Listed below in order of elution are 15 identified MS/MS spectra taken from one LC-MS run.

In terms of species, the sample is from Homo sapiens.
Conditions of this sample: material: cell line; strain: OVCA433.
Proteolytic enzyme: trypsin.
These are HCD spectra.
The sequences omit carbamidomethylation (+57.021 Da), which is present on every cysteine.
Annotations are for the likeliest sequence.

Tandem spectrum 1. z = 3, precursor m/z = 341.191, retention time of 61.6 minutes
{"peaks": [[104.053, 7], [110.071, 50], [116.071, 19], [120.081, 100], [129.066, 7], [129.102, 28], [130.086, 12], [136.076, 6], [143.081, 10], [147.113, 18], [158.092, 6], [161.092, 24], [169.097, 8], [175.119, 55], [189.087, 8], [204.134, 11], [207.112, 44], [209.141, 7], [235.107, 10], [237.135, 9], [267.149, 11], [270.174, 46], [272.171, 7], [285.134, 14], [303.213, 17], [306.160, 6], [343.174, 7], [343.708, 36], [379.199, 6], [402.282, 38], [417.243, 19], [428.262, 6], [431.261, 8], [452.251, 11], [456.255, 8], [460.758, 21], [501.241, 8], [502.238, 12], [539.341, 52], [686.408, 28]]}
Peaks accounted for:
- y1, 175.119
- y2, 303.213
- y3, 402.282
- y4, 539.341
- y4++, 270.174
- y5, 686.408
- y5++, 343.708
- y6++, 417.243
- y7++, 460.758
- b2, 189.087
- y1-NH3, 158.092
- a2, 161.092
- int SF-CO, 207.112
- int HV-CO, 209.141
- int SF, 235.107
- int HV, 237.135
- int FH, 285.134
- Imm-H, 110.071
- Imm-F, 120.081
Candidates:
- TSFFHVKR (confidence 99%)
Monoisotopic mass: 1020.5505 Da | Share of listed intensity explained: 73% | Order not shown by the fragments: none

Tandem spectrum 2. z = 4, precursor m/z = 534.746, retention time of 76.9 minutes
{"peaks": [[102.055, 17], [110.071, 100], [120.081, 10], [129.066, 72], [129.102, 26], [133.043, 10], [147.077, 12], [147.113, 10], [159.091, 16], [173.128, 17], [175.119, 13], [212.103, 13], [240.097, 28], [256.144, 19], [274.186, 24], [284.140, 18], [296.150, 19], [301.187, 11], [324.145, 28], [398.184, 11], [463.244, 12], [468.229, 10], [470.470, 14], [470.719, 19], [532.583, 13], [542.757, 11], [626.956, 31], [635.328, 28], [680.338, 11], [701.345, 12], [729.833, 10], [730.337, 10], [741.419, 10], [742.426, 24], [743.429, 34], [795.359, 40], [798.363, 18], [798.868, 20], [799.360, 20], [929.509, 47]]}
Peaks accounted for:
- y1, 147.113
- y3, 463.244
- y5, 635.328
- y6, 795.359
- y6++, 398.184
- y11++, 729.833
- y12++, 798.363
- y12+++, 532.583
- y14+++, 626.956
- y14++++, 470.470
- y1-H2O, 129.102
- b2-H2O, 240.097
- a1, 102.055
- int PW-CO, 256.144
- int PW, 284.140
- int WH-CO, 296.150
- int WH, 324.145
- Imm-H, 110.071
- Imm-F, 120.081
- Imm-C(cam), 133.043
- Imm-W, 159.091
- y14++++ isotope, 470.719
- y11++ isotope, 730.337
- y12++ isotope, 798.868
Candidates:
- EQPWHKECFVCTACRK (confidence 99%)
Monoisotopic mass: 2134.9499 Da | Share of listed intensity explained: 61% | Order not shown by the fragments: E1-Q2, P3-W4, K6-V10, T12-A13, C14-R15

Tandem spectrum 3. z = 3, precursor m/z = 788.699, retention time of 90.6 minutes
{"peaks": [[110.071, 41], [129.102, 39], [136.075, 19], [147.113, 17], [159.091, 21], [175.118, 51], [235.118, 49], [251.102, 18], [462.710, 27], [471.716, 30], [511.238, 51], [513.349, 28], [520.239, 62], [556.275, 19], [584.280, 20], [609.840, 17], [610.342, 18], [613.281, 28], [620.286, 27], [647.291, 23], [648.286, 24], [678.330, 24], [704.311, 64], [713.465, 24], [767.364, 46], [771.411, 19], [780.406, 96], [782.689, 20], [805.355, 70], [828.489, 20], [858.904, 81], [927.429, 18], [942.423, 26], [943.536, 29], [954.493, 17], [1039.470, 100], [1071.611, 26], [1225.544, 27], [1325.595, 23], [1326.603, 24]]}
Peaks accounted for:
- y1, 175.118
- y5, 647.291
- y6, 704.311
- y7, 805.355
- y8, 942.423
- y8++, 471.716
- y9, 1039.470
- y9++, 520.239
- y10, 1225.544
- y10++, 613.281
- y15++, 858.904
- y16++, 927.429
- b2, 251.102
- b5, 648.286
- b11, 1325.595
- y8-H2O++, 462.710
- y9-H2O++, 511.238
- b5-CH4SO, 584.280
- a5, 620.286
- parent-CH4SO+++, 767.364
- parent-H2O+++, 782.689
- int HP, 235.118
- int PGTHVW, 678.330
- Imm-H, 110.071
- Imm-Y, 136.075
- Imm-W, 159.091
- b11 isotope, 1326.603
Candidates:
- YSIM(ox)HPGTHVWPHTGPTNCR (confidence 99%)
Monoisotopic mass: 2363.0688 Da | Share of listed intensity explained: 73% | Order not shown by the fragments: Y1-S2, I3-M4, P6-V10, P16-C19

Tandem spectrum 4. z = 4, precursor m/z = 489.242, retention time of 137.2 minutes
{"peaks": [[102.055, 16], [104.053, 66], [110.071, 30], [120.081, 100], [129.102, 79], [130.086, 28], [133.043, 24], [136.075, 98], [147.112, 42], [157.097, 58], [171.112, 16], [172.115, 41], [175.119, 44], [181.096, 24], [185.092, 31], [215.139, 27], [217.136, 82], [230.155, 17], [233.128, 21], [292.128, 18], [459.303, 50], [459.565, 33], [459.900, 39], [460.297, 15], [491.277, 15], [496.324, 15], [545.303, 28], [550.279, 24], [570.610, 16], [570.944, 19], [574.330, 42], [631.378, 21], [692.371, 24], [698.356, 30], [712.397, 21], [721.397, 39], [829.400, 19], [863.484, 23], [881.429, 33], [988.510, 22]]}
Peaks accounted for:
- y1, 175.119
- y4, 459.303
- y4++, 230.155
- y5, 574.330
- y6, 721.397
- y7, 881.429
- y15+++, 570.610
- a2, 217.136
- Imm-E, 102.055
- Imm-M, 104.053
- Imm-F, 120.081
- Imm-C(cam), 133.043
- y15+++ isotope, 570.944
Candidates:
- MLGNGRLEAMCFDGVKR (confidence 90%)
Monoisotopic mass: 1952.9383 Da | Share of listed intensity explained: 39% | Order not shown by the fragments: M1-L2, G3-M10, G14-K16

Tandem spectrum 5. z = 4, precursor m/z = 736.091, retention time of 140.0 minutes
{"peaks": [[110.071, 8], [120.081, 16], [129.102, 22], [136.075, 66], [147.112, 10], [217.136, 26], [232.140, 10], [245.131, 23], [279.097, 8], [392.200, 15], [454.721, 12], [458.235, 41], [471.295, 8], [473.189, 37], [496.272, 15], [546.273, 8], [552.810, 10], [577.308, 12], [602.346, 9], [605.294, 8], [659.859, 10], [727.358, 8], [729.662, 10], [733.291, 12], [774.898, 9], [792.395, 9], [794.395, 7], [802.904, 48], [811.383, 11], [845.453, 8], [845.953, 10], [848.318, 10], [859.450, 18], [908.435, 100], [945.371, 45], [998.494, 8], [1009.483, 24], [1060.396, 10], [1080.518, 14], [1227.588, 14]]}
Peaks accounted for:
- y2, 232.140
- y4, 458.235
- y6, 733.291
- y7, 848.318
- y8, 945.371
- y8++, 473.189
- y9, 1060.396
- b9++, 496.272
- b10++, 552.810
- b11++, 602.346
- b12++, 659.859
- b15++, 802.904
- b16++, 859.450
- b18++, 998.494
- b15-NH3++, 794.395
- int YD, 279.097
- Imm-H, 110.071
- Imm-Y, 136.075
Candidates:
- TLVRPSEHALVDNDGLYDPDCDPEGR with an M+1 precursor (confidence 90%)
Monoisotopic mass: 2939.3356 Da | Share of listed intensity explained: 50% | Order not shown by the fragments: T1-A9, N13-G15, C21-D22, P23-E24, G25-R26

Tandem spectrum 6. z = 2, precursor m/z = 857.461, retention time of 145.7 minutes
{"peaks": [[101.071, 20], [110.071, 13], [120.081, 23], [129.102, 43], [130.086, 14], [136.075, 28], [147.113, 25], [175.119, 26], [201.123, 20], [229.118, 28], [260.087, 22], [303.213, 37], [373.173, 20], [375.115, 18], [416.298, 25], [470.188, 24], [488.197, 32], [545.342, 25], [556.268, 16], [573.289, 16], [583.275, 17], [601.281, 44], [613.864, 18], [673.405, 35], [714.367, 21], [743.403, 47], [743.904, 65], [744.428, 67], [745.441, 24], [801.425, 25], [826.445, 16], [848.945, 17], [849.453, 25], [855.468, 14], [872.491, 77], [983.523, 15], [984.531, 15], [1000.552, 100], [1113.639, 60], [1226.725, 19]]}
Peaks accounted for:
- y1, 147.113
- y2, 303.213
- y3, 416.298
- y4, 545.342
- y5, 673.405
- y6, 744.428
- y7, 872.491
- y8, 1000.552
- y9, 1113.639
- y10, 1226.725
- y10++, 613.864
- y13++, 743.403
- b2, 229.118
- b4, 373.173
- b5, 488.197
- b6, 601.281
- b7, 714.367
- y1-H2O, 129.102
- y1-NH3, 130.086
- y7-NH3, 855.468
- y8-NH3, 983.523
- b5-H2O, 470.188
- b6-H2O, 583.275
- a2, 201.123
- a6, 573.289
- parent-NH3++, 848.945
- int DSG, 260.087
- int DSGD, 375.115
- Imm-Q, 101.071
- y13++ isotope, 743.904
- parent-NH3++ isotope, 849.453
- y8-NH3 isotope, 984.531
Candidates:
- LDSGDLLQQAQEIRK (confidence 99%)
Monoisotopic mass: 1712.9057 Da | Share of listed intensity explained: 86% | Order not shown by the fragments: L1-D2, S3-G4

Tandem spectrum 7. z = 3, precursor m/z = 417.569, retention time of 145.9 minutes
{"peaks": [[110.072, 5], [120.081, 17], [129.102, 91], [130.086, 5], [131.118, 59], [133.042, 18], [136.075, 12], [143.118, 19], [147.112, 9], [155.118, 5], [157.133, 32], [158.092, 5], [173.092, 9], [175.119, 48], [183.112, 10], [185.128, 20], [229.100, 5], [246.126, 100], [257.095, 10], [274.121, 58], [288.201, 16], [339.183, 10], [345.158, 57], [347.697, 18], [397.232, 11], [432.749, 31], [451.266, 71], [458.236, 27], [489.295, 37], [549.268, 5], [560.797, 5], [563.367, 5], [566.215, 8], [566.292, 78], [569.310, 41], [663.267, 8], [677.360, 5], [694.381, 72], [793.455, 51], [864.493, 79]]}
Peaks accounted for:
- y1, 175.119
- y2, 288.201
- y3, 451.266
- y4, 566.292
- y5, 694.381
- y5++, 347.697
- y6, 793.455
- y6++, 397.232
- y7, 864.493
- y7++, 432.749
- y8++, 489.295
- y9++, 569.310
- b2, 274.121
- y1-NH3, 158.092
- y4-NH3, 549.268
- y5-NH3, 677.360
- y5-NH3++, 339.183
- y9-NH3++, 560.797
- a2, 246.126
- int LA-CO, 157.133
- int LA, 185.128
- int CLA, 345.158
- Imm-C(cam), 133.042
- Imm-Y, 136.075
Candidates:
- LCLAVKDYIR (confidence 99%)
Monoisotopic mass: 1249.6853 Da | Share of listed intensity explained: 75% | Order not shown by the fragments: none

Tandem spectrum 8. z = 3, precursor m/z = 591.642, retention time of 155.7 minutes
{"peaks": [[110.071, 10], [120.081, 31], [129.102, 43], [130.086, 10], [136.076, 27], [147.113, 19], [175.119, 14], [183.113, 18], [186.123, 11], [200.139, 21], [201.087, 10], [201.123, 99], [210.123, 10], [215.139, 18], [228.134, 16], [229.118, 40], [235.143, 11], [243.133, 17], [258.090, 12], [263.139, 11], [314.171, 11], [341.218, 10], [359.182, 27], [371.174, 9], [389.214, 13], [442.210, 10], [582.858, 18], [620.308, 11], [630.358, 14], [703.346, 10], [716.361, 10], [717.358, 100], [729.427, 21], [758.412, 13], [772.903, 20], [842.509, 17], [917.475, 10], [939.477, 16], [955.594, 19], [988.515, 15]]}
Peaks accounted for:
- y1, 147.113
- y5, 620.308
- y6, 717.358
- y6++, 359.182
- y8, 917.475
- y9, 988.515
- y13++, 716.361
- y14++, 772.903
- b2, 229.118
- y1-H2O, 129.102
- y1-NH3, 130.086
- b9-H2O, 939.477
- a2, 201.123
- int GK, 186.123
- int KA, 200.139
- int AE, 201.087
- int LE-CO, 215.139
- int LE, 243.133
- int PC, 258.090
- int LAE, 314.171
- int PCL, 371.174
- int PCLA, 442.210
Candidates:
- DLLEEGKATVPCLAEK (confidence 90%)
Monoisotopic mass: 1771.9026 Da | Share of listed intensity explained: 66% | Order not shown by the fragments: D1-L2, E4-K7, T9-V10, C12-E15

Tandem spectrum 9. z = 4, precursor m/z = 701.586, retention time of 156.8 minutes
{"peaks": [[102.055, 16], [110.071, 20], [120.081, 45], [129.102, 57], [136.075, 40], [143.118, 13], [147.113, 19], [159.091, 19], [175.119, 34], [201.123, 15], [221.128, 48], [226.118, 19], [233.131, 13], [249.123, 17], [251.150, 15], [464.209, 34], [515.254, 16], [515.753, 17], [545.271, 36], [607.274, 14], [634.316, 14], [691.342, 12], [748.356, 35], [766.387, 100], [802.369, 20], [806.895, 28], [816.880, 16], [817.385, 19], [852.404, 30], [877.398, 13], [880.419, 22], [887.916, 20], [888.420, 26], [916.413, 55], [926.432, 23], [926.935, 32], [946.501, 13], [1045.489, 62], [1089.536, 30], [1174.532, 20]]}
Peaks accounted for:
- y1, 175.119
- y4, 464.209
- y6, 634.316
- y7, 691.342
- y8, 748.356
- y9, 877.398
- y11, 1045.489
- y12, 1174.532
- y16++, 816.880
- y17++, 852.404
- y18++, 887.916
- b2, 251.150
- b7, 802.369
- b8, 916.413
- b9++, 515.254
- b15-NH3++, 806.895
- a8, 888.420
- int LS, 201.123
- Imm-E, 102.055
- Imm-H, 110.071
- Imm-F, 120.081
- Imm-W, 159.091
- b9++ isotope, 515.753
- y16++ isotope, 817.385
Candidates:
- HLFSSTENLAAGSWKEPAEGGGLSSDR (confidence 99%)
Monoisotopic mass: 2802.3209 Da | Share of listed intensity explained: 55% | Order not shown by the fragments: H1-L2, F3-E7, G12-K15, P17-A18, G22-L23, S24-D26

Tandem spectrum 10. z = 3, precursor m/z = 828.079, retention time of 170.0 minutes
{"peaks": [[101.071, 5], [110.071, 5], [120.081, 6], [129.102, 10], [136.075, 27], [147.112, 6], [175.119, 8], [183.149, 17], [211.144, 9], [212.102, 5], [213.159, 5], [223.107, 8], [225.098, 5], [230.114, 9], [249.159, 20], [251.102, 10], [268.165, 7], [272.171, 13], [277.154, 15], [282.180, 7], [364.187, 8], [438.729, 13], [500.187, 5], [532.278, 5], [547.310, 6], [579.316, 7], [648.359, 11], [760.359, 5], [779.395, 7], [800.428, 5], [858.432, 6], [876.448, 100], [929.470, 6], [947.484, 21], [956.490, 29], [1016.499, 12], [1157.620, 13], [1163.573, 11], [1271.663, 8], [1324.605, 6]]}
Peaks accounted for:
- y1, 147.112
- y5, 547.310
- y6, 648.359
- y7, 779.395
- y8, 876.448
- y8++, 438.729
- y9, 947.484
- y11, 1157.620
- y11++, 579.316
- y13, 1271.663
- b2, 277.154
- b3, 364.187
- b13, 1324.605
- y1-H2O, 129.102
- y8-H2O, 858.432
- y9-H2O, 929.470
- b5-H2O, 532.278
- a2, 249.159
- int PL-CO, 183.149
- int PL, 211.144
- int GGP, 212.102
- int TQ, 230.114
- int GPL, 268.165
- int PLA, 282.180
- Imm-Q, 101.071
- Imm-Y, 136.075
Candidates:
- YLSSVSSQETQGGPLAPMTGTIEK with an M+1 precursor (confidence 90%)
Monoisotopic mass: 2480.2105 Da | Share of listed intensity explained: 74% | Order not shown by the fragments: Y1-L2, S4-Q11, P14-L15, G20-E23

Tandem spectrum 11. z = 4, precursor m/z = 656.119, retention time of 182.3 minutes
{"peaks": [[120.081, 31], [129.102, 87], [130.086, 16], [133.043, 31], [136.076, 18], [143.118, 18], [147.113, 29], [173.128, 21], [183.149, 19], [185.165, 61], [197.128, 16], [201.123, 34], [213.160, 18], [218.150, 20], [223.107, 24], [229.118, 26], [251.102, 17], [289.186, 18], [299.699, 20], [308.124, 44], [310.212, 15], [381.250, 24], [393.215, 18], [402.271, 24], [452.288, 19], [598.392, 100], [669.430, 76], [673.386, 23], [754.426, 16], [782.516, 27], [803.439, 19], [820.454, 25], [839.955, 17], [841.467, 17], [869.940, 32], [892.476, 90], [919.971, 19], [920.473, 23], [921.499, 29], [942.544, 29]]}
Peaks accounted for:
- y1, 147.113
- y2, 218.150
- y3, 289.186
- y4, 402.271
- y6, 598.392
- y6++, 299.699
- y7, 669.430
- y8, 782.516
- y9, 942.544
- y22+++, 803.439
- b2, 213.160
- b6, 754.426
- b15++, 839.955
- b16++, 919.971
- y1-H2O, 129.102
- y1-NH3, 130.086
- y2-NH3, 201.123
- b4-H2O, 452.288
- a2, 185.165
- int PV, 197.128
- int PVL, 310.212
- int PIGL, 381.250
- Imm-F, 120.081
- Imm-C(cam), 133.043
- b16++ isotope, 920.473
Candidates:
- VLKEFHQAGKPIGLCCIAPVLAAK with an M+1 precursor (confidence 90%)
Monoisotopic mass: 2619.4393 Da | Share of listed intensity explained: 65% | Order not shown by the fragments: V1-L2, K3-H6, Q7-C15, P19-V20

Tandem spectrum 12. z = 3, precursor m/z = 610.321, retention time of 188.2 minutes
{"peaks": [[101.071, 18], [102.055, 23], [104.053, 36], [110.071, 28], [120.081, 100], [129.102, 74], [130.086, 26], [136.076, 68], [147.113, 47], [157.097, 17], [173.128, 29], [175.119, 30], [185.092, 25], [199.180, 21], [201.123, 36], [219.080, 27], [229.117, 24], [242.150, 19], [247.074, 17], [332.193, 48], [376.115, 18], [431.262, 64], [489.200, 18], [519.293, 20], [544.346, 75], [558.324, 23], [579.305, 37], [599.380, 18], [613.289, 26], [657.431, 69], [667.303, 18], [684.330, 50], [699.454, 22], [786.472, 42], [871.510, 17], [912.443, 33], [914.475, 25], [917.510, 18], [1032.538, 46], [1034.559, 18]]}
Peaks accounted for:
- y1, 147.113
- y3, 332.193
- y4, 431.262
- y5, 544.346
- y6, 657.431
- y7, 786.472
- y8, 917.510
- y9, 1032.538
- b2, 242.150
- b5, 613.289
- b6, 684.330
- b8, 912.443
- y1-H2O, 129.102
- y1-NH3, 130.086
- y2-NH3, 201.123
- b6-NH3, 667.303
- int DM-CO, 219.080
- int ID, 229.117
- int DM, 247.074
- int DME, 376.115
- int IDME, 489.200
- Imm-Q, 101.071
- Imm-E, 102.055
- Imm-M, 104.053
Candidates:
- LQEQNAIDMEIIVNAK (confidence 99%)
Monoisotopic mass: 1827.9400 Da | Share of listed intensity explained: 64% | Order not shown by the fragments: L1-Q2, E3-N5, N14-A15

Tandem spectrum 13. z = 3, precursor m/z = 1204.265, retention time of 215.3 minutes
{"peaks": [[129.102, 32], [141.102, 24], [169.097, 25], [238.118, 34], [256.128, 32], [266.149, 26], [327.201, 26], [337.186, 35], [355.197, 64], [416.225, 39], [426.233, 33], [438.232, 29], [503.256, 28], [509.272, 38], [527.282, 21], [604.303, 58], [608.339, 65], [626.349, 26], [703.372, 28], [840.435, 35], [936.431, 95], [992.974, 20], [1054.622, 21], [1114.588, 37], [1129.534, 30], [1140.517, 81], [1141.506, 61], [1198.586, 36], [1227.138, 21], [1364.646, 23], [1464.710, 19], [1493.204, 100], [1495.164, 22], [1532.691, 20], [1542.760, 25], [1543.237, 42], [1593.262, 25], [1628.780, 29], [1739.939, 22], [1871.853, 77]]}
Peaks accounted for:
- y4, 416.225
- y5, 503.256
- y6, 604.303
- y7, 703.372
- y8, 840.435
- y11, 1129.534
- y15, 1532.691
- y18, 1871.853
- y18++, 936.431
- y19++, 992.974
- y23++, 1227.138
- y25++, 1364.646
- y27++, 1464.710
- y28++, 1493.204
- y29++, 1542.760
- y30++, 1593.262
- y31++, 1628.780
- b2, 169.097
- b3, 256.128
- b4, 355.197
- b5, 426.233
- b6, 527.282
- b7, 626.349
- b17, 1739.939
- b3-H2O, 238.118
- b4-H2O, 337.186
- b6-H2O, 509.272
- b7-H2O, 608.339
- b12-H2O, 1140.517
- a2, 141.102
- a4, 327.201
- parent-NH3+++, 1198.586
Candidates:
- APSVATVGSICDLNLKIPEINSSDMSAHVTSPSGR (confidence 99%)
Monoisotopic mass: 3609.7767 Da | Share of listed intensity explained: 82% | Order not shown by the fragments: A1-P2, S9-I10, C11-D12, L13-K16, P18-I20, N21-D24, M25-A27, P32-R35

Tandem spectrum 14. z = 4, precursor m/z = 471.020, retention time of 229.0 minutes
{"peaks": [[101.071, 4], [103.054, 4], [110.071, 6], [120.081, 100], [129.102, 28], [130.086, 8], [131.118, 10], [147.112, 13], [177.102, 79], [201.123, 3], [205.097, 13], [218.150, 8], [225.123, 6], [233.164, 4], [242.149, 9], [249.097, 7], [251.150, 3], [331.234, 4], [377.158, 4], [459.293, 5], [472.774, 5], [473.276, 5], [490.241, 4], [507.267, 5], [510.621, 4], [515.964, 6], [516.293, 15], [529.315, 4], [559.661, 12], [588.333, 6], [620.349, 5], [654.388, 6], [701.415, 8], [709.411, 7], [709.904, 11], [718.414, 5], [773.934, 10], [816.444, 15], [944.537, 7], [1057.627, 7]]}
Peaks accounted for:
- y1, 147.112
- y2, 218.150
- y3, 331.234
- y4, 459.293
- y5, 588.333
- y6, 701.415
- y7, 816.444
- y8, 944.537
- y8++, 472.774
- y9, 1057.627
- y9++, 529.315
- y11++, 654.388
- y12++, 718.414
- y14+++, 559.661
- b2, 205.097
- y1-H2O, 129.102
- y1-NH3, 130.086
- y2-NH3, 201.123
- y12-H2O++, 709.411
- y12-NH3++, 709.904
- y13-NH3++, 773.934
- a2, 177.102
- int LQ, 242.149
- int HI, 251.150
- int LQQH, 507.267
- Imm-Q, 101.071
- Imm-H, 110.071
- Imm-F, 120.081
- y8++ isotope, 473.276
Candidates:
- GFLQQHILKDLEQLAK (confidence 99%)
Monoisotopic mass: 1880.0520 Da | Share of listed intensity explained: 86% | Order not shown by the fragments: G1-F2, L3-Q4, H6-I7

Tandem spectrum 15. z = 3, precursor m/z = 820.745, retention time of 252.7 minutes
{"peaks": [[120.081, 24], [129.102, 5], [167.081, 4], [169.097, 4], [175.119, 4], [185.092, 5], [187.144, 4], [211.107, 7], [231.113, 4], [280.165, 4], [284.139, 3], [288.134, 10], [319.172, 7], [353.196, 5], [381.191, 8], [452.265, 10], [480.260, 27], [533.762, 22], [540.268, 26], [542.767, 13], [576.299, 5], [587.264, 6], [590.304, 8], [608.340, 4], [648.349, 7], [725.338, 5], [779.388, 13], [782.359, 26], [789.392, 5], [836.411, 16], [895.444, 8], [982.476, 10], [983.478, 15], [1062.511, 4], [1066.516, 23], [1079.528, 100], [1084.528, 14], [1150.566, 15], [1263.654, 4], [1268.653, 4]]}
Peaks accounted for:
- y1, 175.119
- y3, 319.172
- y6, 725.338
- y7, 782.359
- y8, 895.444
- y9, 982.476
- y10, 1079.528
- y10++, 540.268
- y11, 1150.566
- y12, 1263.654
- b2, 211.107
- y10-NH3, 1062.511
- a3, 280.165
- int PS-H2O, 167.081
- int PA, 169.097
- int PS, 185.092
- int PW, 284.139
- int PPW, 381.191
- int PPWV, 480.260
- int PPWVPA, 648.349
- Imm-F, 120.081
Candidates:
- (ac)-APPWVPAMGFTLAPSLGCFVGSR (confidence 90%)
Monoisotopic mass: 2459.2130 Da | Share of listed intensity explained: 62% | Order not shown by the fragments: A1-P2, P3-T11, C18-V20, G21-S22